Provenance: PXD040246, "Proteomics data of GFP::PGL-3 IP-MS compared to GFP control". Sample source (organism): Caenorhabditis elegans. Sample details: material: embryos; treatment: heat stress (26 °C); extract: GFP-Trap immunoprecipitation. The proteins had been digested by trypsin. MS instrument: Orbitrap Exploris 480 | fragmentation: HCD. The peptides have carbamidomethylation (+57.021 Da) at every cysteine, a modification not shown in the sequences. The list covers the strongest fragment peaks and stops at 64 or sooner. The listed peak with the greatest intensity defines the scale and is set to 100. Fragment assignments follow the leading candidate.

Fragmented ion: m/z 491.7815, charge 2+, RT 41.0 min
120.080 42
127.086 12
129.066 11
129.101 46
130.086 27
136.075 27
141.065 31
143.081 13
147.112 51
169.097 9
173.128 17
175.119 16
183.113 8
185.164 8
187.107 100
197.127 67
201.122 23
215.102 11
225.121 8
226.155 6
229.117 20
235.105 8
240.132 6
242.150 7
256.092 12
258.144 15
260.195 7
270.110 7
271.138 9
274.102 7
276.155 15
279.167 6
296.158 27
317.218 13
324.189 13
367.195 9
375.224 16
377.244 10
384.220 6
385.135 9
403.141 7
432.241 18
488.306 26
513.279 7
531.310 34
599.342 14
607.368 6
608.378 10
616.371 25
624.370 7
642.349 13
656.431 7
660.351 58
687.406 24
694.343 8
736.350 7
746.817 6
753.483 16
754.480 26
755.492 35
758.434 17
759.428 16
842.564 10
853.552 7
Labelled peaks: 147.112: y1, 276.155: y2, 375.224: y3, 488.306: y4, 616.371: y5, 687.406: y6, 758.434: y7, 225.121: b2, 296.158: b3, 367.195: b4, 129.101: y1-H2O, 130.086: y1-NH3, 258.144: y2-H2O, 599.342: y5-NH3, 197.127: a2, 271.138: internal-AAQ, 384.220: internal-IAAQ
Ranking:
- [-17.0265]-QIAAQLVEK 0.99
Mods: cyclisation to pyroglutamate on the N-terminus
Monoisotopic mass: 981.5495 Da
Intensity explained: 35%
Backbone bonds with an ion: 7 of 8
Source protein: ANK_REP_REGION domain-containing protein (CELE_F22G12.4, O45398)
Taxon: Caenorhabditis elegans
Order not fixed by the main ion series: Q1-I2